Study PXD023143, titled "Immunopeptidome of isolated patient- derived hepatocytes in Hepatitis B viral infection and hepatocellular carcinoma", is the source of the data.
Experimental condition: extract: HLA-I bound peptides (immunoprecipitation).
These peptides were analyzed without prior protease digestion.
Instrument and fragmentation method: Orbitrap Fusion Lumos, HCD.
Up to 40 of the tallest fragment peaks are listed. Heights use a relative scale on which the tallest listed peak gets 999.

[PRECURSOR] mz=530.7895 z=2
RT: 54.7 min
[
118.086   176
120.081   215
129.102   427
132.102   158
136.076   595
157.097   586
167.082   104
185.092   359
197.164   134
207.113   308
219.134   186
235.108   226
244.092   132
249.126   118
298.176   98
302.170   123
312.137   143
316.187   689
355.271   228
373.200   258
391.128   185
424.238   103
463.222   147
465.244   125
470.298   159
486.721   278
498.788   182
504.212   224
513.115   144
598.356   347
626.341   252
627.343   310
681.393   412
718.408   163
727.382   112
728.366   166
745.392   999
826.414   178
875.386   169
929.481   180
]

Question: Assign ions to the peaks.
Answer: [(132.10, "y1 +L"), (219.13, "y2 +S"), (316.19, "y3 +P"), (463.22, "y4 +M(+15.99)"), (355.27, "b3 +KLL"), (470.30, "b4 +D"), (598.36, "b5 +Q"), (745.39, "b6 +M(+15.99)"), (373.20, "b6^2"), (929.48, "b8 +PS"), (465.24, "b8^2"), (298.18, "y3-18"), (681.39, "b6-64"), (727.38, "b6-18"), (728.37, "b6-17"), (498.79, "precursor-64^2"), (391.13, "DQM(+15.99) internal"), (504.21, "LDQM(+15.99) internal")]

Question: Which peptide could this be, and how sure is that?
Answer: KLLDQM(+15.99)PSL
Certainty: 0.99

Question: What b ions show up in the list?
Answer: b3, b4, b5, b6 and b8.

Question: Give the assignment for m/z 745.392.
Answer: Ion b6 is the peak at m/z 745.392: the first 6 residues (KLLDQM), charge 1+.